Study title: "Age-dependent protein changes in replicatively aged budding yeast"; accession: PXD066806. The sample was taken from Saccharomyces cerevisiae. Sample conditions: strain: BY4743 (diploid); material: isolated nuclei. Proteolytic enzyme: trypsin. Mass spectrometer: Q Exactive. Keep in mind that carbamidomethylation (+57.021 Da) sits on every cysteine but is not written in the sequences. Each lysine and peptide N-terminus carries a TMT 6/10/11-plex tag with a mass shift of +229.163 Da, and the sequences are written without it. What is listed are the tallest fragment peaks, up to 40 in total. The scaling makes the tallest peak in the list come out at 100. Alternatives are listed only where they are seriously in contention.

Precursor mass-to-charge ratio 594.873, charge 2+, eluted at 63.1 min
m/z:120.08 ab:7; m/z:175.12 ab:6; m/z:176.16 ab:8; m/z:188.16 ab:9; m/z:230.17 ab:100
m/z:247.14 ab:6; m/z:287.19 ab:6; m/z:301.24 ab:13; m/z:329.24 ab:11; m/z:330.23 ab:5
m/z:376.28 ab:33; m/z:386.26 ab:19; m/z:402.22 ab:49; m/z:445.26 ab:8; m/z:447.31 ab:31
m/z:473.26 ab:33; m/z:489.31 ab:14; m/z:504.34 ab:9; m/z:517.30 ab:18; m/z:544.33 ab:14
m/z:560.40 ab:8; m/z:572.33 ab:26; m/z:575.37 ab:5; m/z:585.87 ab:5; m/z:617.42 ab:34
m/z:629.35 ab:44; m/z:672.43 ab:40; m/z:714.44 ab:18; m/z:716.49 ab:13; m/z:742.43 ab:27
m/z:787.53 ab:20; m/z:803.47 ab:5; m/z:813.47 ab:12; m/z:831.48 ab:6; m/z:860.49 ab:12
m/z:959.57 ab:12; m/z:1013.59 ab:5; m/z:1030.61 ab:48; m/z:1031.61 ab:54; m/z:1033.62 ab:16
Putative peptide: GDAVGIAK
Probability correct: 99%
Runners-up: n/a
Calculated monoisotopic mass: 1187.7280 Da | Share of listed intensity explained: 60% | Cleavages seen: 7 of 7 | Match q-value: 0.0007 | Specificity: one end was not made by the enzyme | Order taken from the database: none
Annotation:
m/z:120.08 ab:7 label:unknown; m/z:175.12 ab:6 label:unknown; m/z:176.16 ab:8 label:unknown; m/z:188.16 ab:9 label:unknown; m/z:230.17 ab:100 label:intact tag
m/z:247.14 ab:6 label:unknown; m/z:287.19 ab:6 label:b1; m/z:301.24 ab:13 label:unknown; m/z:329.24 ab:11 label:unknown; m/z:330.23 ab:5 label:unknown
m/z:376.28 ab:33 label:y1; m/z:386.26 ab:19 label:unknown; m/z:402.22 ab:49 label:b2; m/z:445.26 ab:8 label:a3; m/z:447.31 ab:31 label:y2
m/z:473.26 ab:33 label:b3; m/z:489.31 ab:14 label:unknown; m/z:504.34 ab:9 label:unknown; m/z:517.30 ab:18 label:unknown; m/z:544.33 ab:14 label:a4
m/z:560.40 ab:8 label:y3; m/z:572.33 ab:26 label:b4; m/z:575.37 ab:5 label:unknown; m/z:585.87 ab:5 label:precursor-H2O²⁺; m/z:617.42 ab:34 label:y4
m/z:629.35 ab:44 label:b5; m/z:672.43 ab:40 label:unknown; m/z:714.44 ab:18 label:a6; m/z:716.49 ab:13 label:y5; m/z:742.43 ab:27 label:b6
m/z:787.53 ab:20 label:y6; m/z:803.47 ab:5 label:unknown; m/z:813.47 ab:12 label:b7; m/z:831.48 ab:6 label:unknown; m/z:860.49 ab:12 label:unknown
m/z:959.57 ab:12 label:unknown; m/z:1013.59 ab:5 label:unknown; m/z:1030.61 ab:48 label:unknown; m/z:1031.61 ab:54 label:unknown; m/z:1033.62 ab:16 label:unknown